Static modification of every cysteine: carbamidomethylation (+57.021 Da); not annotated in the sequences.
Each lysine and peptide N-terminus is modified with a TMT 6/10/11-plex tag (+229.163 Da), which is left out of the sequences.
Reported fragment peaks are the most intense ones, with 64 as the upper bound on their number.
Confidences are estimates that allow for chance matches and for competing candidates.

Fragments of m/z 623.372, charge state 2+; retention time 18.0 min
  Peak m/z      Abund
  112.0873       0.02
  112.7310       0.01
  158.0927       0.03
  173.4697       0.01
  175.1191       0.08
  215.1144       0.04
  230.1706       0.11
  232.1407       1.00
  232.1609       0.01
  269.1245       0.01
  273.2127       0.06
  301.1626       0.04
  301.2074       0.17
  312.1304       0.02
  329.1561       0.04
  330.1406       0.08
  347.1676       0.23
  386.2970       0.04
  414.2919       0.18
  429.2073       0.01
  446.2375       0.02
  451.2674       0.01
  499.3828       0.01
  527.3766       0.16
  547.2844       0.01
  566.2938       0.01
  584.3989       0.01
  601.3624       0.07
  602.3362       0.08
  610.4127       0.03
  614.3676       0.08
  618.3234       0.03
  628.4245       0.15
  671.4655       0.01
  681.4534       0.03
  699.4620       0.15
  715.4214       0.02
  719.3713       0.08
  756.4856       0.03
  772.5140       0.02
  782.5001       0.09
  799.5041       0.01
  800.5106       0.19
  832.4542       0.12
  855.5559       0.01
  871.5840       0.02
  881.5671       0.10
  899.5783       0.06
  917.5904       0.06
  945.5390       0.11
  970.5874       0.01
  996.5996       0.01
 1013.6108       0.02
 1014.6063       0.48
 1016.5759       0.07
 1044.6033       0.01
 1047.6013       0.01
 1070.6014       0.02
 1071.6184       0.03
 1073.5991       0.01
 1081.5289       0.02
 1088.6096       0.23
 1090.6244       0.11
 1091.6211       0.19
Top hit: AILTATVN[Deamidated]GR, almost certain
Modifications: deamidation on N8
Theoretical neutral mass: 1244.7291 Da
Share of listed intensity explained: 78%
Cleavages seen: 9 of 9
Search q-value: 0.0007
Protein's organism: Chlamydomonas reinhardtii
Order not shown by the fragments: none
Fragment assignments: 175.12 y1, 232.14 y2, 347.17 y3, 446.24 y4, 547.28 y5, 618.32 y6, 719.37 y7, 832.45 y8, 945.54 y9, 301.21 b1, 414.29 b2, 527.38 b3, 628.42 b4, 699.46 b5, 800.51 b6, 899.58 b7, 1014.61 b8, 1071.62 b9, 158.09 y1-NH3, 215.11 y2-NH3, 329.16 y3-H2O, 330.14 y3-NH3, 429.21 y4-NH3, 610.41 b4-H2O, 681.45 b5-H2O, 782.50 b6-H2O, 881.57 b7-H2O, 996.60 b8-H2O, 273.21 a1, 386.30 a2, 499.38 a3, 671.47 a5, 772.51 a6, 871.58 a7, 614.37 parent-H2O^2+, 112.09 imm R-NH3, 230.17 tag ion

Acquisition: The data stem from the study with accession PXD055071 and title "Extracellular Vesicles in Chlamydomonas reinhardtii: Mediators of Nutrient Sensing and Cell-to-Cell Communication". Organism(s): Chlamydomonas reinhardtii. The sample: material: extracellular vesicles from culture medium. The protease used was trypsin. How were the spectra acquired? On Orbitrap Fusion, using HCD.